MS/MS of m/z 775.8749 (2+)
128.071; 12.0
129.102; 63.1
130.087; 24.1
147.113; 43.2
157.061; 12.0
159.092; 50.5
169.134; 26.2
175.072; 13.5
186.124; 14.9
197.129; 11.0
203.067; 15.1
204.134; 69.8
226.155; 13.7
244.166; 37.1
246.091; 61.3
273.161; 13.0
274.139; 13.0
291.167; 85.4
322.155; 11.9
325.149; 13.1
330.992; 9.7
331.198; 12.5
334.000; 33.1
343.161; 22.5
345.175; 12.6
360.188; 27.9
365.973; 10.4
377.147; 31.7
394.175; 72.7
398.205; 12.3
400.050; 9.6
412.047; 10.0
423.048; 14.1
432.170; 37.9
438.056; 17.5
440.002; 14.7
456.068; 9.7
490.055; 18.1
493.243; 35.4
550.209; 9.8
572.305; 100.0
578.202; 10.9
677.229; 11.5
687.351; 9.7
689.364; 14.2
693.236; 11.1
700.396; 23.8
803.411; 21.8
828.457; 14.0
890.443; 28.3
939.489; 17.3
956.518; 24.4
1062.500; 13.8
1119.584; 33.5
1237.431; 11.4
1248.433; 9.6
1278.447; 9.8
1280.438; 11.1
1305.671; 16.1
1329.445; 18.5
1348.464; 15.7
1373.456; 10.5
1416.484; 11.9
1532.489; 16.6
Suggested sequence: MNWYQQKPGSSPK, very high, 99%
Mods: none; Elemental formula: C69H103N19O20S; Monoisotopic mass: 1549.7347 Da; Precursor mass error: +0.3 ppm; Cleavages seen: 9 of 12; Protein: Immunoglobulin kappa chain variable 4-90 (Igkv4-90, A0A075B5L3); Position in protein: 54-66; Taxon: Mus musculus; Measured neutral mass: 1549.735 Da; Specificity: one end was not made by the enzyme
Peaks accounted for: {"y6": 572.31, "y1-H2O": 129.10, "b2": 246.09, "immonium W": 159.09, "y1": 147.11, "b3": 432.17, "y2": 244.17, "y10": 1119.58, "y9": 956.52, "y1-NH3": 130.09, "y7": 700.40, "y9-NH3": 939.49, "y11": 1305.67, "y8": 828.46, "y2-H2O": 226.16, "y3": 331.20, "b4-NH3": 578.20}

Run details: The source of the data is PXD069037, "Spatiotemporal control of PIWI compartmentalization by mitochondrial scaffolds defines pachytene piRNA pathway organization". The sample was sourced from Mus musculus. Testis lysates immunoprecipitated with anti-ASZ1 or rabbit IgG on Protein A agarose; SDS elution, SP3 trypsin digestion; C18 PepMap 35-min gradient; Q Exactive HF-X, top-10 HCD DDA. Digested with trypsin. Where isotope peaks gave a fragment's charge, it was converted to its singly charged m/z.